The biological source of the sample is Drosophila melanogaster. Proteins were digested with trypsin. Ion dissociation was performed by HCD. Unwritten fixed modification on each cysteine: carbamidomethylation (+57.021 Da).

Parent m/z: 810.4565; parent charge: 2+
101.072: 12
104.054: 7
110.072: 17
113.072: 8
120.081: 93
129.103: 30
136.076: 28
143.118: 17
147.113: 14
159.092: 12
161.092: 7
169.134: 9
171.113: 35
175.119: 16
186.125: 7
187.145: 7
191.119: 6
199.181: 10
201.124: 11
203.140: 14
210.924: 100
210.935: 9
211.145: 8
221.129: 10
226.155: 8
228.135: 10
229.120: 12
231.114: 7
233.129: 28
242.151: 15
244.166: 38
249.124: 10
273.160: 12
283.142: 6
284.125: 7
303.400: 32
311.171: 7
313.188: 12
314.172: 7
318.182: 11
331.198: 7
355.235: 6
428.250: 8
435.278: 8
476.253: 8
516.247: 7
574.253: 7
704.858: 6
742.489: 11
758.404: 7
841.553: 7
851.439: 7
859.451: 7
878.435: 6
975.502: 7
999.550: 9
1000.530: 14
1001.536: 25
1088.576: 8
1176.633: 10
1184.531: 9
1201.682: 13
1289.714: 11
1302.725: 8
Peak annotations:
203.140 y2 +LA
331.198 y3 +Q
742.489 y7
841.553 y8 +V
1201.682 y12
1302.725 y13 +T
171.113 b2 +VA
318.182 b3 +F
476.253 b5 +TG
878.435 b9
1176.633 b12 +GKL
1289.714 b13 +I
313.188 y3-H2O
314.172 y3-NH3
143.118 a2
355.235 LIQ internal
101.072 Q immonium
120.081 F immonium
Assignment: VAFTGSTDVGKLIQLA (very strong)
Molecular formula: C73H122N18O23
Calculated monoisotopic mass: 1618.8930 Da
Backbone bonds with an ion: 9 of 15
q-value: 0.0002
Precursor neutral mass: 1618.898 Da
Residues the ladder does not order: V1-A2, S6-D8, G10-L12, L15-A16